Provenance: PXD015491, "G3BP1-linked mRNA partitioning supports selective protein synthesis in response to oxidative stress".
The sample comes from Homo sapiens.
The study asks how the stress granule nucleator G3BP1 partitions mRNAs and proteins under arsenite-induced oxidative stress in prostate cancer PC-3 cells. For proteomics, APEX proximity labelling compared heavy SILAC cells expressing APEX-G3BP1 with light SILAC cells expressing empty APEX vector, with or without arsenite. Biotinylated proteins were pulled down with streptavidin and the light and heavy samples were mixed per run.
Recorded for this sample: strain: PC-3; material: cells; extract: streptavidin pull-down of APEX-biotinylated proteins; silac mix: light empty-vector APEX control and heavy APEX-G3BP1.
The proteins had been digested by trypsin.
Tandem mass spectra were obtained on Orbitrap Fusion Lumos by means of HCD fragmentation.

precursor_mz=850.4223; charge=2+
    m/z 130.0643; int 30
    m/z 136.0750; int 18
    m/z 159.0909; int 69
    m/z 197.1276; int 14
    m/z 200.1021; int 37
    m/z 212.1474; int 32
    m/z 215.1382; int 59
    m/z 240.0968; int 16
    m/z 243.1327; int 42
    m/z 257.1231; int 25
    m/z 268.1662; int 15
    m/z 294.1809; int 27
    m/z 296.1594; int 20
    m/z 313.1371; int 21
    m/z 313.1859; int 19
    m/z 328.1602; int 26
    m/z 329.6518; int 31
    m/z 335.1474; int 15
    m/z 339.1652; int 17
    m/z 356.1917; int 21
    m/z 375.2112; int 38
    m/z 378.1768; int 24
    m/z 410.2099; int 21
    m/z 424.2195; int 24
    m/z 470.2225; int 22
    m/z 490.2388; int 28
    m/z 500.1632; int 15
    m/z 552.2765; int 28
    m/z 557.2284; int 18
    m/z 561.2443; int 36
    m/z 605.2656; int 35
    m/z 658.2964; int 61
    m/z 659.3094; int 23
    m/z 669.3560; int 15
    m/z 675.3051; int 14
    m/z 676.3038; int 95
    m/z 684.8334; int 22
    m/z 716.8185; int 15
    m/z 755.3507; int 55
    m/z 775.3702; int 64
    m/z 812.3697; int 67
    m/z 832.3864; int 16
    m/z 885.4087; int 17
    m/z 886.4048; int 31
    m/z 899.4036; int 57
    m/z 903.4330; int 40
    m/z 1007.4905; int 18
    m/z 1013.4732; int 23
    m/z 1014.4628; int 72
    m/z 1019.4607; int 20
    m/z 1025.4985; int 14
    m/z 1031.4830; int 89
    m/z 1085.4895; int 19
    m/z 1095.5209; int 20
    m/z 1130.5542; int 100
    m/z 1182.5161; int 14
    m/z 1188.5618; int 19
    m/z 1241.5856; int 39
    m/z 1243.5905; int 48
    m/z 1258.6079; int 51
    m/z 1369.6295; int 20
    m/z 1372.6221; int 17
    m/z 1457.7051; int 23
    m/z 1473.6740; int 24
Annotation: y_2 +GK[+8.0142] = 212.1474 | y_3 +Y = 375.2112 | y_4 +D = 490.2388 | y_5 +D = 605.2656 | y_6 +A = 676.3038 | y_7 +V = 775.3702 | y_8 +Q = 903.4330 | y_9 +Q = 1031.4830 | y_10 +V = 1130.5542 | y_11 +Q = 1258.6079 | y_13 +AQ = 1457.7051 | b_2 +EL = 243.1327 | b_6 = 669.3560 | y_6-H2O = 658.2964 | y_8-H2O = 885.4087 | y_8-NH3 = 886.4048 | y_9-H2O = 1013.4732 | y_9-NH3 = 1014.4628 | y_11-NH3 = 1241.5856 | y_12-NH3 = 1369.6295 | y_12-H2O²⁺ = 684.8334 | b_3-H2O = 296.1594 | b_4-H2O = 424.2195 | b_5-H2O = 552.2765 | a_2 = 215.1382 | int(AQ) = 200.1021 | int(QQ) = 257.1231 | int(LAQ) = 313.1859 | int(AQQ) = 328.1602 | int(QQV) = 356.1917 | immonium Y = 136.0750
Rank 1: ELAQQVQQVADDYGK[+8.0142]
Estimated confidence: almost certain
Other contenders: -
Theoretical neutral mass: 1698.8304 Da
Precursor error: -0.2 ppm
Matched intensity: 59%
Bonds covered: 11 of 14
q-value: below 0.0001
From protein: Probable ATP-dependent RNA helicase DDX17 (DDX17, Q92841)
Residues: 255-269
Species: Homo sapiens
Neutral mass: 1698.830 Da
Order taken from the database: E1-L2, A3-Q4, G14-K15